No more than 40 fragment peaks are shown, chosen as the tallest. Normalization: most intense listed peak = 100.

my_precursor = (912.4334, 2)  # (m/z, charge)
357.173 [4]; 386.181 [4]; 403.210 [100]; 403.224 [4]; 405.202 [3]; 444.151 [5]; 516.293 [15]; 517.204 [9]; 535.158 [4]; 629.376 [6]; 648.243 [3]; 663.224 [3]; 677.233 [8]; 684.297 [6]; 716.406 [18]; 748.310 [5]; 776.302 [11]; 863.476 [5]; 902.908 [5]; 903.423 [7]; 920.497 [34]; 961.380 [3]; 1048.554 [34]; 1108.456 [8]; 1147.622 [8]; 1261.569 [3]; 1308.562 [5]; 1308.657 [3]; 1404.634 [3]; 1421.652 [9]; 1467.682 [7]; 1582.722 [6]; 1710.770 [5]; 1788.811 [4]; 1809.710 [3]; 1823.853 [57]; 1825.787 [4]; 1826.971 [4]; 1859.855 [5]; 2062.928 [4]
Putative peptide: LQDC[+57.0215]C[+57.0215]VQGFSLIPMR
Match confidence: high
Molecular formula: C77H126N22O23S3
Explained intensity: 84%
Bonds covered: 11 of 14
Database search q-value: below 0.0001
Source protein: Complement C4B (Chido/Rodgers blood group) (c4b, A0A8D0CMF4)
Location: 676-690
Neutral mass: 1822.852 Da
Order not shown by the fragments: Q2-D3, P13-R15
Peak identities:
357.17  b3
386.18  y3-NH3
403.21  y3
516.29  y4
517.20  b4
535.16  internal DC[+57.0215]C[+57.0215]V
629.38  y5
677.23  b5
716.41  y6
748.31  a6
776.30  b6
863.48  y7
903.42  parent-H2O++
920.50  y8
961.38  b8
1048.55  y9
1108.46  b9
1147.62  y10
1308.56  b11
1421.65  b12
1467.68  y12
1710.77  y14
1823.85  parent

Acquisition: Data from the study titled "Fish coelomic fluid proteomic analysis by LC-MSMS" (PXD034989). Digestion was done with trypsin. Mass spectrometer: timsTOF Pro.